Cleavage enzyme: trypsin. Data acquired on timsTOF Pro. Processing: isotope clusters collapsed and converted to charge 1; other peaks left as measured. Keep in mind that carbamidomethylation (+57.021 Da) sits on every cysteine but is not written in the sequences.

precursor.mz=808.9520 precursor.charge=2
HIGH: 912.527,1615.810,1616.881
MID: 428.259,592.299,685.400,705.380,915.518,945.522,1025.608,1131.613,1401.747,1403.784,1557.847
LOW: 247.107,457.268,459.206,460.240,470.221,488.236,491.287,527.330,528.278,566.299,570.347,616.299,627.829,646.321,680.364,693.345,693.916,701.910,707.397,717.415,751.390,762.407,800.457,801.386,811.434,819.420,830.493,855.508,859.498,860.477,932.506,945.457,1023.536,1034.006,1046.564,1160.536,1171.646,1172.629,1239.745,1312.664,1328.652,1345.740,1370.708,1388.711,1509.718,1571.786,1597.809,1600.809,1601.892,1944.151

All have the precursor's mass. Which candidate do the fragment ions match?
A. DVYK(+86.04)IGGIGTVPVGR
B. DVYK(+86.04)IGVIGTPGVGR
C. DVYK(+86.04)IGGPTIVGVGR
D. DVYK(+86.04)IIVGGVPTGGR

Answer: A
Count the b and y ions that match: 13 for A, 9 for B, 10 for C and 6 for D.

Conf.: 0.90
Annotation: y(4) = 428.259, internal YK(+86.04)I = 491.287, y(5) = 527.330, b(4) = 592.299, y(7) = 685.400, y(13)^2 = 701.910, b(5) = 705.380, b(6) = 762.407, b(7) = 819.420, y(9) = 855.508, y(10) = 912.527, b(8) = 932.506, y(11) = 1025.608, b(11)-18 = 1171.646, b(11)-17 = 1172.629, y(12) = 1239.745